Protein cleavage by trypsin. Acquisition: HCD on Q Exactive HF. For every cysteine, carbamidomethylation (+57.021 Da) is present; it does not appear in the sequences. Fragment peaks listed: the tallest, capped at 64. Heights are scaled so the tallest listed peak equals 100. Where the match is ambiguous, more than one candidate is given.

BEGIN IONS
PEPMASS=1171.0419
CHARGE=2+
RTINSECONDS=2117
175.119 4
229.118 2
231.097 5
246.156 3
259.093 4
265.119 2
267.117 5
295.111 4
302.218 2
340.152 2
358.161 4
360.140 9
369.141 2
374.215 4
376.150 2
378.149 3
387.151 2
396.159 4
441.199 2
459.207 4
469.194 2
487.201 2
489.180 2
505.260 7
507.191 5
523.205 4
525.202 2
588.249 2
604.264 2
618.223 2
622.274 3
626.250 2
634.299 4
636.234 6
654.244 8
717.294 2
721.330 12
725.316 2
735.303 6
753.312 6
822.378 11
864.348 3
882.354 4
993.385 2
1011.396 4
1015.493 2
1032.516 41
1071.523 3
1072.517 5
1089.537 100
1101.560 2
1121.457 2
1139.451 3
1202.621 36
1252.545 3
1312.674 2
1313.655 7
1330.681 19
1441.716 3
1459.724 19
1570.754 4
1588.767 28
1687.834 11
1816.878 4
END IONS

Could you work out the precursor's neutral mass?
Subtract 1.00728 from the m/z and multiply the result by 2: 2340.069 Da.

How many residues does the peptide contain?
A total of 20 residues.

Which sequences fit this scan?
#1 MYTEEVEEQLGPLTSEMQAR (0.99)

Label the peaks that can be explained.
175.119,y1
229.118,internal EV
231.097,internal TE
246.156,y2
259.093,internal EE
265.119,internal YT
267.117,a2
295.111,b2
340.152,internal EEV-H2O
358.161,internal EEV
360.140,internal TEE
369.141,internal EEQ-H2O
374.215,y3
378.149,b3-H2O
387.151,internal EEQ
396.159,b3
459.207,internal TEEV
487.201,internal EEVE
505.260,y4
507.191,b4-H2O
523.205,internal YTEE
525.202,b4
626.250,a5
634.299,y5
636.234,b5-H2O
654.244,b5
721.330,y6
725.316,a6
735.303,b6-H2O
753.312,b6
822.378,y7
864.348,b7-H2O
882.354,b7
993.385,b8-H2O
1011.396,b8
1015.493,y9-NH3
1032.516,y9
1071.523,y10-H2O
1072.517,y10-NH3
1089.537,y10
1121.457,b9-H2O
1139.451,b9
1202.621,y11
1252.545,b10
1312.674,y12-H2O
1313.655,y12-NH3
1330.681,y12
1441.716,y13-H2O
1459.724,y13
1570.754,y14-H2O
1588.767,y14
1687.834,y15
1816.878,y16

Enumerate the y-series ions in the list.
y1, y2, y3, y4, y5, y6, y7, y9, y10, y11, y12, y13, y14, y15 and y16.

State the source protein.
Apolipoprotein E (APOE, A0A452SDY7, Ursus americanus), residues 97 to 116 (shared; other genes: 1).